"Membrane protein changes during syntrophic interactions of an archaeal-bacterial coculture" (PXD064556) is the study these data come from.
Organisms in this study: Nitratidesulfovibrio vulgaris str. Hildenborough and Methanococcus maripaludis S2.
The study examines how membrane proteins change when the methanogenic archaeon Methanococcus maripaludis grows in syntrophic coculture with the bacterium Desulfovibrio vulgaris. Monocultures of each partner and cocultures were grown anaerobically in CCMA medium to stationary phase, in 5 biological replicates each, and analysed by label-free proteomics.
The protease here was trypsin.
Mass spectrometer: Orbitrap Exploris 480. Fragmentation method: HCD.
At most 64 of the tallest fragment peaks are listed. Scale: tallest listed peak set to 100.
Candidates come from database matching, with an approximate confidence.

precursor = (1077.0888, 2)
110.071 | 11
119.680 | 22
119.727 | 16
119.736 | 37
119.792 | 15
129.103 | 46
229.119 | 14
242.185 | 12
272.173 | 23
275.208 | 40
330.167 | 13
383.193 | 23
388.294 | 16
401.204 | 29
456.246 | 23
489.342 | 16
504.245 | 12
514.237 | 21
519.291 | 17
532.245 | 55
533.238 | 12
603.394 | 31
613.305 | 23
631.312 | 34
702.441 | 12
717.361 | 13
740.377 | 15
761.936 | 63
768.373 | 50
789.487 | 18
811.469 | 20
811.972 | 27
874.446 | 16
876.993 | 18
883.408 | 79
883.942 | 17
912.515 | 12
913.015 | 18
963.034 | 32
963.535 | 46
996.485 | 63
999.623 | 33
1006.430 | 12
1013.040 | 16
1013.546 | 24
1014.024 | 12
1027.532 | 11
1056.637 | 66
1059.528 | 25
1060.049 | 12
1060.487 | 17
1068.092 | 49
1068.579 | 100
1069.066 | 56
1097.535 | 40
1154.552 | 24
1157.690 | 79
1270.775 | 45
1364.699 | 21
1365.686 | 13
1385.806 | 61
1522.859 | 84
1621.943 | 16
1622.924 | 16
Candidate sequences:
- VETAMVHDITGPLSVNTLKK (high, 99%)
Chemical formula: C94H161N25O30S; Error: +3.2 ppm; Cleavages seen: 15 of 19; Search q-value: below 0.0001; Protein match: 3-isopropylmalate dehydratase large subunit (leuC, Q6LY44); Residues the ladder does not order: V1-E2, P12-L13, S14-V15
Annotated peaks: immonium H (110.071), y1-H2O (129.103), b2 (229.119), internal LK (242.185), y2 (275.208), b3 (330.167), b4-H2O (383.193), y3 (388.294), b4 (401.204), y4 (489.342), b5-H2O (514.237), b5 (532.245), y5 (603.394), b6-H2O (613.305), b6 (631.312), b14-H2O++ (717.361), a7 (740.377), y14++ (761.936), b7 (768.373), y7 (789.487), y15++ (811.469), y15++ isotope (811.972), b17-H2O++ (874.446), y16++ (876.993), b8 (883.408), y17++ (912.515), y17++ isotope (913.015), y18++ (963.034), y18++ isotope (963.535), b9 (996.485), y9 (999.623), y10 (1056.637), prec-H2O++ (1068.092), prec-NH3++ (1068.579), b10 (1097.535), b11 (1154.552), y11 (1157.690), y12 (1270.775), b13 (1364.699), y13 (1385.806), y14 (1522.859), y15 (1621.943)